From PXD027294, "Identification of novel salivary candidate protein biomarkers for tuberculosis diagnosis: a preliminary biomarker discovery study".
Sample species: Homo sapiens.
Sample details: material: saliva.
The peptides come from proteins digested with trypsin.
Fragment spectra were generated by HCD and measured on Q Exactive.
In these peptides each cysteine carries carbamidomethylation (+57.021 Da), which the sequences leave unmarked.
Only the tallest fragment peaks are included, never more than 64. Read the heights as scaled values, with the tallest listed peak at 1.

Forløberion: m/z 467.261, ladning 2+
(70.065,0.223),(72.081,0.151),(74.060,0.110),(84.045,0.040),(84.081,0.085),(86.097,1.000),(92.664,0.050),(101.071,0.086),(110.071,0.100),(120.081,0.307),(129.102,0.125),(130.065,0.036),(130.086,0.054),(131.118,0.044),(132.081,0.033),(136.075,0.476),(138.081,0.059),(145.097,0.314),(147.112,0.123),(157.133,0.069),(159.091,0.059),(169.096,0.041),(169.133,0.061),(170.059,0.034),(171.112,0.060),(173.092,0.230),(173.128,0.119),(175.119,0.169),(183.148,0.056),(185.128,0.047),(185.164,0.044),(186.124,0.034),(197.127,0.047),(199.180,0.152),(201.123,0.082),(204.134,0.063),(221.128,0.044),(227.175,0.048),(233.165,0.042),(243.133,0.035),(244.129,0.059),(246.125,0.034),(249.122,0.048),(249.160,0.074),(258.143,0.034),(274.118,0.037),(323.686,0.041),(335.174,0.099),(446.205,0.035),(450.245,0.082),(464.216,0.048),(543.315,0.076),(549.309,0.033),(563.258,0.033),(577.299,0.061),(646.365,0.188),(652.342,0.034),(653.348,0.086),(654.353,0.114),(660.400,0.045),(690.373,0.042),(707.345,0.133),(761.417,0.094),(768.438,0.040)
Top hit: TAALLEMGK - fairly high, 90%
PTMs: none | Bonds covered: 7 of 8 | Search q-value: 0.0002 | Protein's organism: Homo sapiens | Residues whose order the peaks leave open: T1-A2
Matched peaks: 74.06 = a1 | 84.05 = imm E-H2O | 84.08 = imm K-NH3 | 86.10 = imm L/I | 129.10 = y1-H2O | 130.09 = y1-NH3 | 145.10 = a2 | 147.11 = y1 | 173.09 = b2 | 186.12 = y2-H2O | 204.13 = y2 | 244.13 = b3 | 335.17 = y3 | 446.21 = y4-H2O | 464.22 = y4 | 577.30 = y5 | 761.42 = y7